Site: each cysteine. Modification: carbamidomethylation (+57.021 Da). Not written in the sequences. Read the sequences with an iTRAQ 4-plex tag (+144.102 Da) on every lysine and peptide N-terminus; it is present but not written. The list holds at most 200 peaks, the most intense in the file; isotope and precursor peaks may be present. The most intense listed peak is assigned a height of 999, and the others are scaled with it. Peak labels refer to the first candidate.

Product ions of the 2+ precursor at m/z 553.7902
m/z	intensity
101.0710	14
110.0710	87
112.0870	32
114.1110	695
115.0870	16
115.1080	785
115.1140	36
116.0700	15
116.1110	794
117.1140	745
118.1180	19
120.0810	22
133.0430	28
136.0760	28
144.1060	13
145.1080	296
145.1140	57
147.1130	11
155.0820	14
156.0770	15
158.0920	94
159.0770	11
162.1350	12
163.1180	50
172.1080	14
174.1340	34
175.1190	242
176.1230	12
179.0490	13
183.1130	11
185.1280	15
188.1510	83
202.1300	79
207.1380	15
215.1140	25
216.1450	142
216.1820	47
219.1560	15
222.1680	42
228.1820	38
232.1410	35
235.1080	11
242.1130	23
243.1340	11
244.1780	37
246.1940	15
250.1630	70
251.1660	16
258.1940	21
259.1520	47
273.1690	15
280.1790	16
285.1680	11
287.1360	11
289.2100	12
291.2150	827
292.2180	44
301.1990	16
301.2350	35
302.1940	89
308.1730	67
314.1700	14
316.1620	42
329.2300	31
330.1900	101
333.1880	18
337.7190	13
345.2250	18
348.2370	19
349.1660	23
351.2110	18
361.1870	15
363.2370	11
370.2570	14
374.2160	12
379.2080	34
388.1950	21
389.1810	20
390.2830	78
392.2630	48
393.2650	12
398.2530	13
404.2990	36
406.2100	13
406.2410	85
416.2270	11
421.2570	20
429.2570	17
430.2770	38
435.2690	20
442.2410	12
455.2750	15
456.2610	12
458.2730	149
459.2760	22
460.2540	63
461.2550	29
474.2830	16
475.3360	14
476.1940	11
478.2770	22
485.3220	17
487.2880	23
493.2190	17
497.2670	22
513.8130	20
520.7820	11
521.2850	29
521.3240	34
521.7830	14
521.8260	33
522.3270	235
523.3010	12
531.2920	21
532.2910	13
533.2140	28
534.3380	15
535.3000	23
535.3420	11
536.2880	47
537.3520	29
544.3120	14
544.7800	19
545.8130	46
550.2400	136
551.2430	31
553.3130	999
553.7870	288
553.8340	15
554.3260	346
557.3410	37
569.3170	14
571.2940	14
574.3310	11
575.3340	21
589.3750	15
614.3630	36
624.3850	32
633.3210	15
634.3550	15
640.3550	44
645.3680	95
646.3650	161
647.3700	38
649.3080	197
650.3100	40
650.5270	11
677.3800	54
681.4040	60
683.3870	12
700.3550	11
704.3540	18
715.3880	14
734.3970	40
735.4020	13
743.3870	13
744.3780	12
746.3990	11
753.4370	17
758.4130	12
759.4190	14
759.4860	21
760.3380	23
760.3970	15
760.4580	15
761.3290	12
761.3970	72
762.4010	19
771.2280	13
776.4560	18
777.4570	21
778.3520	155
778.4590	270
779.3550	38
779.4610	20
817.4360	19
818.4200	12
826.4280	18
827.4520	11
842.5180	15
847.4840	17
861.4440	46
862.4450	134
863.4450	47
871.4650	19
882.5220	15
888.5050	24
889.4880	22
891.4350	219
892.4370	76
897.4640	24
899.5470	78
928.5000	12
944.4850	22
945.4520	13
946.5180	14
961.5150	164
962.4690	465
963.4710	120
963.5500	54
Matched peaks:
reporter: 116.1110
reporter: 115.1080
reporter: 117.1140
reporter: 114.1110
whole tag: 145.1080
parent^2: 553.7870
y1: 175.1190
y8: 891.4350
y6: 649.3080
y7: 778.3520
b3: 458.2730
b1: 216.1450
y5: 550.2400
y1-NH3: 158.0920
a1: 188.1510
y8+i: 892.4370
y3-NH3: 316.1620
y6+i: 650.3100
a3: 430.2770
y7+i: 779.3550
b4: 557.3410
reporter: 115.1140
b5: 614.3630
a2: 301.2350
y2: 232.1410
R-NH3 immonium: 112.0870
b2: 329.2300
y5+i: 551.2430
C(cam) immonium: 133.0430
y5-NH3: 533.2140
y2-NH3: 215.1140
y7-H2O: 760.3380
b3+i: 459.2760
parent-H2O^2: 544.7800
reporter+i: 118.1180
y3: 333.1880
y4: 493.2190
y1+i: 176.1230
y7-NH3: 761.3290
y4-NH3: 476.1940
Assignment: ALEVGCTGR (prob. 0.99)
Theoretical neutral mass: 1105.5672 Da
Error: -1.2 ppm
Share of listed intensity explained: 43%
Cleavages seen: 8 of 8
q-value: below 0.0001
Observed mass: 1105.566 Da
Order not shown by the fragments: none

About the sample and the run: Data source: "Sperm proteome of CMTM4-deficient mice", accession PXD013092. Sample species: Mus musculus. Sample details: material: sperm; itraq mix: Cmtm4 knockout and wild type. Proteins were proteolysed with trypsin. Instrument: Q Exactive.